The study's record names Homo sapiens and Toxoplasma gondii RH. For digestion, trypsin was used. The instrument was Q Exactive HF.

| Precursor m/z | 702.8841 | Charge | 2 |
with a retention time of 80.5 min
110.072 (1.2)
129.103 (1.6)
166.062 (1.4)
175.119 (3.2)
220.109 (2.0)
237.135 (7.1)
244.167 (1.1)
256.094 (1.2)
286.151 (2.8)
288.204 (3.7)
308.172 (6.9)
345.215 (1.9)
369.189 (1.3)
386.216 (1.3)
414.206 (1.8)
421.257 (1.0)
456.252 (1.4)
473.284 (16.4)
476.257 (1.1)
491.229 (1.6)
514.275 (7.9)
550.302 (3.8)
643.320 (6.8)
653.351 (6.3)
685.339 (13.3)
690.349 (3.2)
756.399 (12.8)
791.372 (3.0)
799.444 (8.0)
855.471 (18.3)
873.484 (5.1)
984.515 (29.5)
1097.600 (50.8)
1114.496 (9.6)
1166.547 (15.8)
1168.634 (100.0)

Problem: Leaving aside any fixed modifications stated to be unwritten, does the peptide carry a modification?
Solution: Negative.

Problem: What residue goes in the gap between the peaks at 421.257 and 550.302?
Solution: Gap of 129.045 observed, consistent with residue mass 129.043 for glutamate (E).

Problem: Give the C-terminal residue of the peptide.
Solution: R = arginine.

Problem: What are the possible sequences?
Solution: VHALEVLEGAGPGR - high

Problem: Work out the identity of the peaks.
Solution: 1168.634 y12 | 1097.600 y11 | 984.515 y10 | 855.471 y9 | 756.399 y8 | 514.275 y6 | 237.135 b2 | 308.172 b3 | 643.320 y7 | 653.351 y13²⁺ | 873.484 b8-H2O | 550.302 b5 | 175.119 y1 | 386.216 y4 | 369.189 y4-NH3 | 110.072 H immonium | 421.257 b4